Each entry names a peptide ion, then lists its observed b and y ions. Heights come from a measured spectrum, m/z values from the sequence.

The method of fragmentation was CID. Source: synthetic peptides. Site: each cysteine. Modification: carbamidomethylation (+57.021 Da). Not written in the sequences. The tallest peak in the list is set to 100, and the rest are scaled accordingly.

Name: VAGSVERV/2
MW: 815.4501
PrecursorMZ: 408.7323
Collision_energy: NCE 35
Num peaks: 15
171.113 32 b2
228.134 4 b3
274.187 6 y2
315.166 11 b4
323.680 4 y6++
350.193 10 b7++
359.198 4 y7++
403.230 9 y3
414.235 4 b5
502.298 18 y4
543.277 1 b6
589.330 7 y5
646.352 100 y6
699.378 4 b7
717.389 15 y7

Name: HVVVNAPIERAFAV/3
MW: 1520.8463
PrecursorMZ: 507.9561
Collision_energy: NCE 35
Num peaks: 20
189.123 11 y2
310.679 8 b6++
336.192 6 y3
359.206 6 b7++
407.229 4 y4
415.748 6 b8++
435.271 2 b4
451.758 48 y8++
480.269 6 b9++
487.277 6 y9++
549.314 10 b5
558.320 6 b10++
563.330 2 y5
593.838 17 b11++
620.352 30 b6
667.372 67 b12++
692.373 8 y6
702.891 100 b13++
805.457 4 y7
902.509 7 y8

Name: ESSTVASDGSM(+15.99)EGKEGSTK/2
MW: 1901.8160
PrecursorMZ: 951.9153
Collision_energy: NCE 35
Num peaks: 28
392.214 5 y4
521.257 12 y5
575.267 7 b6
649.352 10 y6
664.785 10 y13++
691.791 5 b14++
700.304 7 y14++
706.373 24 y7
749.838 10 y15++
777.326 14 b8
800.362 14 y16++
835.416 17 y8
843.878 14 y17++
887.394 17 y18++
921.380 12 b10
982.451 12 y9
1069.483 5 y10
1126.505 100 y11
1197.458 2 b12
1241.531 36 y12
1328.563 50 y13
1382.574 5 b14
1399.601 55 y14
1498.669 7 y15
1511.617 12 b15
1568.638 5 b16
1655.670 5 b17
1756.718 5 b18

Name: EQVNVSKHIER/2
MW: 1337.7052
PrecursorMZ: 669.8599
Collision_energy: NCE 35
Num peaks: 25
258.108 8 b2
304.162 9 y2
341.703 1 y5++
357.177 6 b3
385.219 4 y6++
417.246 21 y3
434.754 3 y7++
471.220 8 b4
491.775 20 y8++
518.283 1 b9++
541.309 48 y9++
554.305 100 y4
570.288 17 b5
582.804 6 b10++
605.339 47 y10++
657.320 8 b6
682.399 25 y5
769.432 97 y6
785.415 6 b7
868.500 27 y7
982.543 49 y8
1035.558 8 b9
1081.611 23 y9
1164.601 22 b10
1209.670 2 y10

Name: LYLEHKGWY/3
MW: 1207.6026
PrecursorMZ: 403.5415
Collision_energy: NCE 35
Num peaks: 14
182.081 5 y1
277.155 14 b2
328.674 3 b5++
345.672 5 y5++
368.160 2 y2
390.239 3 b3
392.721 2 b6++
421.232 2 b7++
466.735 92 y7++
514.272 7 b8++
548.267 100 y8++
553.277 3 y4
690.336 6 y5
819.378 2 y6

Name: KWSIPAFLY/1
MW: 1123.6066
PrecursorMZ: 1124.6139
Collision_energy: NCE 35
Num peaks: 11
402.214 2 b3
442.234 3 y3
515.298 24 b4
610.324 97 y5
612.350 3 b5
683.388 9 b6
723.408 13 y6
810.440 2 y7
830.456 45 b7
943.540 100 b8
996.519 12 y8

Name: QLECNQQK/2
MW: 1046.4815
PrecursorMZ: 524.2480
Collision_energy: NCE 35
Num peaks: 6
275.171 20 y2
339.155 40 y5++
403.230 80 y3
517.273 100 y4
677.304 100 y5
806.346 60 y6

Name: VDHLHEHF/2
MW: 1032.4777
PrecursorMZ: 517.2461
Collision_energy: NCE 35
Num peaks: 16
166.086 2 y1
285.127 4 y4++
303.145 14 y2
352.162 14 b3
366.177 1 b6++
410.198 100 y6++
432.188 8 y3
434.707 71 b7++
465.246 10 b4
467.712 18 y7++
569.247 23 y4
602.305 8 b5
682.331 15 y5
731.347 11 b6
819.390 4 y6
868.406 5 b7

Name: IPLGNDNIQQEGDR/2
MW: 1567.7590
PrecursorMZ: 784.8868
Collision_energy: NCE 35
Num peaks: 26
290.146 1 y2
347.167 8 y3
381.250 2 b4
476.210 8 y4
480.231 2 y8++
495.293 3 b5
594.766 3 y10++
604.269 9 y5
610.320 13 b6
623.276 2 y11++
679.818 4 y12++
724.362 2 b7
728.345 100 y13++
732.327 20 y6
837.446 3 b8
845.411 8 y7
959.454 22 y8
965.505 4 b9
1074.481 8 y9
1093.564 2 b10
1188.524 8 y10
1222.606 3 b11
1245.545 22 y11
1358.630 11 y12
1394.655 5 b13
1455.682 1 y13

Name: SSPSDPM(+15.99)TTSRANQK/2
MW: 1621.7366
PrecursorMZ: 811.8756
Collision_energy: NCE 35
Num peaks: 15
474.183 4 b5
526.761 2 y9++
575.288 100 y10++
616.353 2 y5
632.801 5 y11++
703.385 2 y6
718.271 2 b7
724.844 42 y13++
738.823 4 b14++
768.360 3 y14++
804.432 7 y7
905.480 4 y8
1149.568 30 y10
1234.537 2 b12
1348.580 1 b13

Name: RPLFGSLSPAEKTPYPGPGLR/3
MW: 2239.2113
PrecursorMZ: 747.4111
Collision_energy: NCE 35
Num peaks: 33
298.679 3 y6++
380.211 1 y7++
428.737 1 y8++
442.277 2 y4
479.261 8 y9++
499.299 2 y5
514.314 3 b4
543.309 3 y10++
578.311 4 b11++
596.352 27 y6
607.830 1 y11++
642.359 9 b12++
643.349 1 y12++
658.367 2 b6
691.875 6 y13++
692.883 69 b13++
735.391 8 y14++
759.415 3 y7
771.451 5 b7
822.941 7 b15++
856.468 100 y8
858.483 27 b8
863.960 1 y17++
937.494 1 y18++
948.504 1 b18++
957.515 31 y9
1026.573 10 b10
1033.557 4 b20++
1042.562 7 y20++
1085.610 4 y10
1155.616 22 b11
1214.653 1 y11
1283.711 15 b12

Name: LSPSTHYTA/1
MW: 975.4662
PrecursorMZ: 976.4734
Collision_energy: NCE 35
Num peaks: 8
491.225 18 y4
592.273 3 y5
623.315 9 b6
679.305 4 y6
776.357 92 y7
786.378 100 b7
863.389 14 y8
887.426 49 b8

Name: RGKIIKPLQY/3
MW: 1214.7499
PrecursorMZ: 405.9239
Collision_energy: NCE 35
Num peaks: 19
182.081 37 y1
214.130 4 b2
228.158 3 b4++
284.700 6 b5++
310.140 3 y2
324.689 4 y5++
342.225 13 b3
348.748 7 b6++
381.231 3 y6++
397.274 13 b7++
437.773 3 y7++
453.816 22 b8++
455.309 4 b4
517.845 100 b9++
520.277 3 y4
568.393 3 b5
648.372 4 y5
696.488 1 b6
761.456 2 y6

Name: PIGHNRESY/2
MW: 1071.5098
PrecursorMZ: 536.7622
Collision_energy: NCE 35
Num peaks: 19
182.081 2 y1
211.144 18 b2
268.166 8 b3
269.113 5 y2
338.188 1 b6++
402.709 27 b7++
405.224 11 b4
431.694 62 y7++
446.225 53 b8++
488.236 32 y8++
519.267 54 b5
554.257 7 y4
668.300 26 y5
675.369 2 b6
804.411 7 b7
805.359 16 y6
862.380 100 y7
891.443 2 b8
975.464 6 y8